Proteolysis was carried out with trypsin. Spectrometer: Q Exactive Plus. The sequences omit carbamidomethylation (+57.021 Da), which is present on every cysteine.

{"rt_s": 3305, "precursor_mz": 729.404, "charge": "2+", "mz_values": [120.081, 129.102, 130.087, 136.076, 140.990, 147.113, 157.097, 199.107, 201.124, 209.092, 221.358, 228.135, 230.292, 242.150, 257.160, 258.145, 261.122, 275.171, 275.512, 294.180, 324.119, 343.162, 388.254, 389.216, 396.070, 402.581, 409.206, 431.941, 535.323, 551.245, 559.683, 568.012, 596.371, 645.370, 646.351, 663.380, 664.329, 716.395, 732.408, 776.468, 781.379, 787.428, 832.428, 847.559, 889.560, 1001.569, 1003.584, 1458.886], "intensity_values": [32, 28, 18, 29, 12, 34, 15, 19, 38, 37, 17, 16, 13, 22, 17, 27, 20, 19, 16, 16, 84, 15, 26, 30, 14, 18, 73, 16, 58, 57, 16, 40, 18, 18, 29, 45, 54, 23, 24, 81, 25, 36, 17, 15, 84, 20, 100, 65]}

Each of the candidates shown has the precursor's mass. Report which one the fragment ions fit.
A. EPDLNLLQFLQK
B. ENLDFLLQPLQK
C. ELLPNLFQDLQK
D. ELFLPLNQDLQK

Answer: A

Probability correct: 0.99
Peak labels:
120.081: F immonium
129.102: y1-18
130.087: y1-17
147.113: y1
199.107: a2
209.092: b2-18
228.135: LN internal
242.150: LQ internal
257.160: y2-18
258.145: y2-17
275.171: y2
324.119: b3-18
343.162: DLN internal
388.254: y3
389.216: LQF internal
535.323: y4
551.245: b5-18
646.351: y5-17
663.380: y5
664.329: b6-18
776.468: y6
889.560: y7
1003.584: y8